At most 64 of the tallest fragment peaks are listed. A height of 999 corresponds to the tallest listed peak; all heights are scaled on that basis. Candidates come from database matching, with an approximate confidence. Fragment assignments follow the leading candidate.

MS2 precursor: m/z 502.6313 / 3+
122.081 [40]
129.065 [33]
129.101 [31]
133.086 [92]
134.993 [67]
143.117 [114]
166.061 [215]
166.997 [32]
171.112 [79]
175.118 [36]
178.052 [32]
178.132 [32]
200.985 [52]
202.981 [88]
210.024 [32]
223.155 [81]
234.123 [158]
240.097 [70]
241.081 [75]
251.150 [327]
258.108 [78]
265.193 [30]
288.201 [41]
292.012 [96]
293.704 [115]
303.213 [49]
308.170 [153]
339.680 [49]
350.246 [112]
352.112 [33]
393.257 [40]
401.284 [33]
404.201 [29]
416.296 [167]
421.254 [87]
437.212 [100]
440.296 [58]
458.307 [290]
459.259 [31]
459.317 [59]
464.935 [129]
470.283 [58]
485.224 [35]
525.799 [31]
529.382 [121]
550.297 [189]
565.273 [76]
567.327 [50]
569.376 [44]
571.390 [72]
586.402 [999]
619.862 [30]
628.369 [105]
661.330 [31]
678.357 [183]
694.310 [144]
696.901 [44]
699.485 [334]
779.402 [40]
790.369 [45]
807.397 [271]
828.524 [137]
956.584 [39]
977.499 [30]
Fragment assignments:
mz,ion
303.213,y(2) +RK
416.296,y(3) +L
529.382,y(4) +L
265.193,y(4)^2
586.402,y(5) +G
293.704,y(5)^2
699.485,y(6) +L
350.246,y(6)^2
828.524,y(7) +E
956.584,y(8) +Q
628.369,y(11)^2 +GLE
696.901,y(12)^2 +H
464.935,y(12)^3
251.150,b(2) +IH
308.170,b(3) +G
421.254,b(4) +L
550.297,b(5) +E
678.357,b(6) +Q
339.680,b(6)^2
807.397,b(7) +E
404.201,b(7)^2
977.499,b(9) +LG
129.101,y(1)-H2O
569.376,y(5)-NH3
470.283,y(8)-NH3^2
619.862,y(11)-NH3^2
661.330,b(6)-NH3
790.369,b(7)-NH3
223.155,a(2)
393.257,a(4)
779.402,a(7)
143.117,internal-GL-CO
171.112,internal-GL
240.097,internal-EQ-H2O
258.108,internal-EQ
437.212,internal-HGLE
440.296,internal-GLLR
Best candidate: IHGLEQELGLLRK
Est. probability: 99%
Modifications: none
Chemical formula: C67H116N20O19
Share of listed intensity explained: 70%
Observed mass: 1504.872 Da
Order not shown by the fragments: R12-K13

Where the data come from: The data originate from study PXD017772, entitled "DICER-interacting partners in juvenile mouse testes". The sample analysed here came from Mus musculus. Proteolytic enzyme: trypsin. MS2 spectra: HCD, acquired on Q Exactive HF-X.